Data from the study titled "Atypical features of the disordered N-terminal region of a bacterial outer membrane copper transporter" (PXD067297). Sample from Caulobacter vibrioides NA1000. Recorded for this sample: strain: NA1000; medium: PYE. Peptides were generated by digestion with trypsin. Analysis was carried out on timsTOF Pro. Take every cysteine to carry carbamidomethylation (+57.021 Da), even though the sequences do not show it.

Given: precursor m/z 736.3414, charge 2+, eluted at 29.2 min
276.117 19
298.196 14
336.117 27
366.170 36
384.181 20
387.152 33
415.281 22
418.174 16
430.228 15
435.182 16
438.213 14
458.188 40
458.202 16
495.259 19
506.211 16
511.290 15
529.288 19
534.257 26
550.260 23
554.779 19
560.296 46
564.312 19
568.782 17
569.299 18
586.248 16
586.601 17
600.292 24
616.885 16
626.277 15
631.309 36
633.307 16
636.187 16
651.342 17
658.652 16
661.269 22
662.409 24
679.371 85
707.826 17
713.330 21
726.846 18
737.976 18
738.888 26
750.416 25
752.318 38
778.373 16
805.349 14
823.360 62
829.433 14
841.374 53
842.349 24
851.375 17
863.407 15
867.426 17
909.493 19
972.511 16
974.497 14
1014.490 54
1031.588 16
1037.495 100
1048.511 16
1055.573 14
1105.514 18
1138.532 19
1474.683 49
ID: EADAAPAGSAPVVMGE
Est. probability: 0.90
PTMs: none
Monoisotopic mass: 1470.6661 Da
Bonds covered: 7 of 15
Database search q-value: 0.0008
Protein's organism: Caulobacter vibrioides
Measured neutral mass: 1470.668 Da
Annotation:
- y3, 336.12
- b4, 387.15
- b5, 458.19
- y5, 534.26
- b7, 626.28
- y6, 631.31
- b9-18, 752.32
- b10-18, 823.36
- b10, 841.37
- y11, 1014.49
- b12, 1037.50